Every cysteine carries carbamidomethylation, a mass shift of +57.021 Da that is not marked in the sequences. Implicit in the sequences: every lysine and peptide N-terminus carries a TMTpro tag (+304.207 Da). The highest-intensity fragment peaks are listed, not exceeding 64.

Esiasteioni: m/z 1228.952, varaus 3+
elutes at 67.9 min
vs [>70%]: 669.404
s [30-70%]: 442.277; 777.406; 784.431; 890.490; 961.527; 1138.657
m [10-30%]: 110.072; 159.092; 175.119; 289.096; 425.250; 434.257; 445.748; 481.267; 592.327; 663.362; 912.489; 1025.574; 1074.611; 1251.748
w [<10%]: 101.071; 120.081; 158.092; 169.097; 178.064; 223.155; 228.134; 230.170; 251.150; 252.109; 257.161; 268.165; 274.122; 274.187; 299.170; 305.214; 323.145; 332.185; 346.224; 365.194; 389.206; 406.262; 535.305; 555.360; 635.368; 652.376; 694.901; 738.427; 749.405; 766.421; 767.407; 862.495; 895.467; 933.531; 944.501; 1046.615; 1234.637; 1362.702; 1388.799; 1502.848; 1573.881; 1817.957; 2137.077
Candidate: ETGANLAICQWGFDDEANHLLLQN(deam)NLPAVR - 98%
PTMs: deamidation on N24; Elemental formula: C155[13C]7H251N43[15N]2O51S; Intensity explained: 92%; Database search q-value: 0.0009; Species: Homo sapiens; Precursor neutral mass: 3683.834 Da; Residues whose order the peaks leave open: G12-D14, D15-E16, P27-A28
Peak identities: 669.404 is y6 | 777.406 is b5 | 961.527 is b7 | 890.490 is b6 | 784.431 is y7 | 1138.657 is y10 | 442.277 is y4 | 175.119 is y1 | 110.072 is Imm-H | 1025.574 is y9 | 1074.611 is b8 | 912.489 is y8 | 434.257 is b1 | 425.250 is y4-NH3 | 663.362 is b4 | 1251.748 is y11 | 289.096 is int. CQ | 592.327 is b3 | 159.092 is Imm-W | 535.305 is b2 | 555.360 is y5 | 169.097 is int. PA | 862.495 is a6 | 1388.799 is y12 | 652.376 is y6-NH3 | 252.109 is int. NH | 635.368 is a4 | 251.150 is int. HL | 268.165 is int. PAV | 1234.637 is b9 | 1362.702 is b10 | 406.262 is a1 | 767.407 is y7-NH3 | 944.501 is b7-NH3 | 257.161 is y2-NH3 | 120.081 is Imm-F | 1573.881 is y14 | 1502.848 is y13 | 158.092 is y1-NH3 | 274.187 is y2 | 223.155 is int. HL-CO | 228.134 is int. NL | 305.214 is cleaved tag | 895.467 is y8-NH3 | 694.901 is y12^2 | 101.071 is Imm-Q | 933.531 is a7 | 365.194 is int. NHL | 323.145 is int. ANH | 299.170 is int. ANL | 274.122 is int. IC | 1046.615 is a8 | 2137.077 is y19 | 1817.957 is y16

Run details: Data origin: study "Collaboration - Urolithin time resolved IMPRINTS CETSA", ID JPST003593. The sample material stems from Homo sapiens. Sample conditions: strain: HEK293; material: cells; fraction: 8. The peptides come from proteins digested with trypsin. Mass spectrometer Q Exactive, fragmentation HCD.